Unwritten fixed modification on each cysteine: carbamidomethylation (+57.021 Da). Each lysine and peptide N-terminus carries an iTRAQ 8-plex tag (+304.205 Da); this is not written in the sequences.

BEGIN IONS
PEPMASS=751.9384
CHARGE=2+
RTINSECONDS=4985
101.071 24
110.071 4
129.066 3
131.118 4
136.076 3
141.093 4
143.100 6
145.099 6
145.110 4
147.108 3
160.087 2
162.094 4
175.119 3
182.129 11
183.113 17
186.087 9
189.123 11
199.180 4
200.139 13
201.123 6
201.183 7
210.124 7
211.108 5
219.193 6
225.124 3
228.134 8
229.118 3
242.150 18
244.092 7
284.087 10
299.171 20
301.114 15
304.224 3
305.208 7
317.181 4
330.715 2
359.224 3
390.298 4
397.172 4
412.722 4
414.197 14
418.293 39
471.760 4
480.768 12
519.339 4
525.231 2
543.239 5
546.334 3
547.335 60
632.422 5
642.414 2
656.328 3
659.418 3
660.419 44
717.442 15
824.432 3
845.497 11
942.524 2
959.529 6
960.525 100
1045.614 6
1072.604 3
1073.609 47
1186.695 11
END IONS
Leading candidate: LEIGQDLIQVA
Match confidence: 99%
Elemental formula: C60[13C]7H115N16[15N]O21 | Calculated monoisotopic mass: 1501.8659 Da | Precursor mass error: -2.4 ppm | Cleavages seen: 9 of 10 | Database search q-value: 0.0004 | Protein's organism: Homo sapiens | Neutral mass: 1501.862 Da
Fragment annotation: 189.12 is y2, 317.18 is y3, 418.29 is b1, 547.34 is b2, 660.42 is b3, 717.44 is b4, 845.50 is b5, 960.53 is b6, 1073.61 is b7, 1186.70 is b8, 299.17 is y3-H2O, 642.41 is b3-H2O, 942.52 is b6-H2O, 390.30 is a1, 519.34 is a2, 632.42 is a3, 1045.61 is a7, 186.09 is int GQ, 200.14 is int QV-CO, 201.12 is int DL-CO, 228.13 is int QV, 229.12 is int DL, 242.15 is int IQ, 244.09 is int QD, 301.11 is int GQD, 414.20 is int IGQD, 101.07 is Imm-Q

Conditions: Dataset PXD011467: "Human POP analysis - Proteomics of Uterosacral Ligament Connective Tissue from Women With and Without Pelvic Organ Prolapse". The sample under study is from Homo sapiens. The study looks for proteins that differ in uterosacral ligament connective tissue between women with pelvic organ prolapse and control women. Tissue from four prolapse patients and four controls was labelled with iTRAQ, and the labelled samples were pooled and analysed together; candidates were checked by western blot. Sample details: material: uterosacral ligament connective tissue. The digest was prepared with trypsin. Instrument | Q Exactive.